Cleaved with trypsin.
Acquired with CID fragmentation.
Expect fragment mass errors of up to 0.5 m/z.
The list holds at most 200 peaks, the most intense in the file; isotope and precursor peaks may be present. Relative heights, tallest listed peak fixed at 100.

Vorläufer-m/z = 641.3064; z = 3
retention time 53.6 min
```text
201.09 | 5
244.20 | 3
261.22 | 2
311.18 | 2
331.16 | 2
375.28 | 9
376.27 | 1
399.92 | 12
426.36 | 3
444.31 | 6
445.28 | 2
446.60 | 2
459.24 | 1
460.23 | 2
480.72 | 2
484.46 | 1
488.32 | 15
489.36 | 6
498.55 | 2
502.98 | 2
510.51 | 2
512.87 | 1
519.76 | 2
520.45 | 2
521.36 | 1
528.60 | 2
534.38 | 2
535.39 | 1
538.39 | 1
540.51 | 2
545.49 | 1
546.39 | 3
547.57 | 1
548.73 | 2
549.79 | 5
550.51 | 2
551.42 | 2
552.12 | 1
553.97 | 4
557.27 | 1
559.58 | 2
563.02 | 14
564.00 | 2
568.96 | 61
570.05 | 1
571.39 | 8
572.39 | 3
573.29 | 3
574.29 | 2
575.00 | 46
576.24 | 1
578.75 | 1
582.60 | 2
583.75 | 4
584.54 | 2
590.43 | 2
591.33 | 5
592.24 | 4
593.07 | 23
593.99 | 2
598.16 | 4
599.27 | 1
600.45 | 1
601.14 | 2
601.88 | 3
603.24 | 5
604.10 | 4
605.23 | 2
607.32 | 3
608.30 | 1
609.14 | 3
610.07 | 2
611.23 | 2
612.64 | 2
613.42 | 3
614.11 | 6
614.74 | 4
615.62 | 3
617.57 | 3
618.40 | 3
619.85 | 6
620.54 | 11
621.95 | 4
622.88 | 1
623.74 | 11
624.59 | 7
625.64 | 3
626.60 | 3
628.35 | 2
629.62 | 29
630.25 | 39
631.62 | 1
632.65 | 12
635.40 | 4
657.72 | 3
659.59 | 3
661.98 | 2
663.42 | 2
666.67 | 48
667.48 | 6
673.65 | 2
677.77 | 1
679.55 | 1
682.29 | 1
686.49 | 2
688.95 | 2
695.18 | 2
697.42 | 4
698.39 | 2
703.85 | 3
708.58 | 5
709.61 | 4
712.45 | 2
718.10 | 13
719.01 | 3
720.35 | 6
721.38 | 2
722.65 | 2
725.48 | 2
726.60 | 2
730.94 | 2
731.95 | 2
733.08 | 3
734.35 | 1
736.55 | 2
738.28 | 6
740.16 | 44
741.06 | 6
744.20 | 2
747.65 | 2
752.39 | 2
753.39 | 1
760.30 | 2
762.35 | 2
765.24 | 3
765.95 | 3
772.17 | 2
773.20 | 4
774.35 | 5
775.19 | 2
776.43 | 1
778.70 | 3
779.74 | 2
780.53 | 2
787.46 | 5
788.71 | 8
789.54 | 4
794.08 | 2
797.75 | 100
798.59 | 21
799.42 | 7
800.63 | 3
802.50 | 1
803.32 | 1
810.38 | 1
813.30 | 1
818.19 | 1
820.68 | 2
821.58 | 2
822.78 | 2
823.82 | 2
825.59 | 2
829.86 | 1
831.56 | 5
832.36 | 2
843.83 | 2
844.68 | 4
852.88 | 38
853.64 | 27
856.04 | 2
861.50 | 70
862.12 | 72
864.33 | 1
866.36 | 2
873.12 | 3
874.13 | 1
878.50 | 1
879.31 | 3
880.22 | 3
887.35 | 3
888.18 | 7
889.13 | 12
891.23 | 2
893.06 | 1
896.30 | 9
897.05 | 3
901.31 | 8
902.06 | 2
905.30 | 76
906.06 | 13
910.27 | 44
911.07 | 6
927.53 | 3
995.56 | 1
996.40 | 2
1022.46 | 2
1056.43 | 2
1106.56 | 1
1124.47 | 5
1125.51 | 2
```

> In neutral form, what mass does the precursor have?
1920.897 Da, the result of (m/z minus 1.00728) times 3.

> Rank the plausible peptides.
#1 LSQDFFKEEYM[Oxidation]LNNK - 99%

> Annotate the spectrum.
y2 (261.22) | y3 (375.28) | y4 (488.32) | y6++ (399.92) | y7 (927.53) | y8 (1056.43) | y9++ (593.07) | y10++ (666.67) | y11++ (740.16) | y12++ (797.75) | y13++ (861.50) | y13+++ (575.00) | y14++ (905.30) | b2 (201.09) | b4 (444.31) | b5 (591.33) | b9++ (563.02) | b11++ (718.10) | y12-H2O++ (788.71) | y14-H2O++ or y14-NH3++ (896.30) | y3 13C (376.27) | b4 13C (445.28) | y4 13C (489.36)

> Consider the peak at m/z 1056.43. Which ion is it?
The peak at m/z 1056.43 is the ion y8, which here means the last 8 residues (EEYMLNNK), charge 1+.

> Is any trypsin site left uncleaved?
It contains 1, located after K7.

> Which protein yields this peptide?
3-hydroxyisobutyryl-CoA hydrolase, mitochondrial (CGI_10005358, K1Q5T4), residues 145 to 159 (shared; other genes: 5).

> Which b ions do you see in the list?
b2, b4, b5, b9 and b11.